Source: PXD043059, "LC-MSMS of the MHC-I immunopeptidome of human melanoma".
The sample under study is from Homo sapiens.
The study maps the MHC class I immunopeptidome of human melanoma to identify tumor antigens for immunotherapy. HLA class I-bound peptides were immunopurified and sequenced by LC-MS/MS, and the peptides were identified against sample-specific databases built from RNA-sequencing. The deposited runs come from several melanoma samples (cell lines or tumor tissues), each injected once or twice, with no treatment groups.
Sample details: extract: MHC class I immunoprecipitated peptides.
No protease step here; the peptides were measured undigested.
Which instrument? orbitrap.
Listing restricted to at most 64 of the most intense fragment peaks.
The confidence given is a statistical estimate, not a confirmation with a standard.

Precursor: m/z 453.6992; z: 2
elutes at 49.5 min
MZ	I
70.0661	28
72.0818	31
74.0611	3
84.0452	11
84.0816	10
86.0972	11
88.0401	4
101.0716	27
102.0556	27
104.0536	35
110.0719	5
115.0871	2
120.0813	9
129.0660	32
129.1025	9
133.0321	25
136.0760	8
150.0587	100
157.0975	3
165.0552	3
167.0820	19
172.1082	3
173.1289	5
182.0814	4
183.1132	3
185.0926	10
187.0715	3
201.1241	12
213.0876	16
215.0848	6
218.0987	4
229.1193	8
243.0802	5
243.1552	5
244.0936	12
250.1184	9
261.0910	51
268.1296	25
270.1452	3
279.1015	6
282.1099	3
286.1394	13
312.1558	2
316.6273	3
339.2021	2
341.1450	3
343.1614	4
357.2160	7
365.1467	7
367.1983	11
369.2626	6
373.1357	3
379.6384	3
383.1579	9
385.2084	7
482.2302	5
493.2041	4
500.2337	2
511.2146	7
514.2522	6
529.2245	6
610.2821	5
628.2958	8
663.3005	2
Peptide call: GADPSTVEM - almost certain
Molecular formula: C36H59N9O16S | Calculated monoisotopic mass: 905.3800 Da | Mass error: +4.2 ppm | Intensity explained: 73% | Species: Homo sapiens | Residues whose order the peaks leave open: G1-A2, S5-T6
Fragment assignments: {"150.0587": "y1", "279.1015": "y2", "663.3005": "y6", "129.0660": "b2", "244.0936": "b3", "341.1450": "b4", "529.2245": "b6", "628.2958": "b7", "261.0910": "y2-H2O", "511.2146": "b6-H2O", "610.2821": "b7-H2O", "101.0716": "a2", "157.0975": "internal PS-CO", "167.0820": "internal PS-H2O", "173.1289": "internal TV-CO", "183.1132": "internal TV-H2O", "185.0926": "internal PS", "187.0715": "internal AD", "201.1241": "internal TV", "213.0876": "internal DP", "229.1193": "internal VE", "268.1296": "internal PST-H2O", "286.1394": "internal PST", "385.2084": "internal PSTV", "514.2522": "internal PSTVE", "70.0661": "immonium P", "72.0818": "immonium V", "74.0611": "immonium T", "84.0452": "immonium E-H2O", "88.0401": "immonium D", "102.0556": "immonium E", "104.0536": "immonium M"}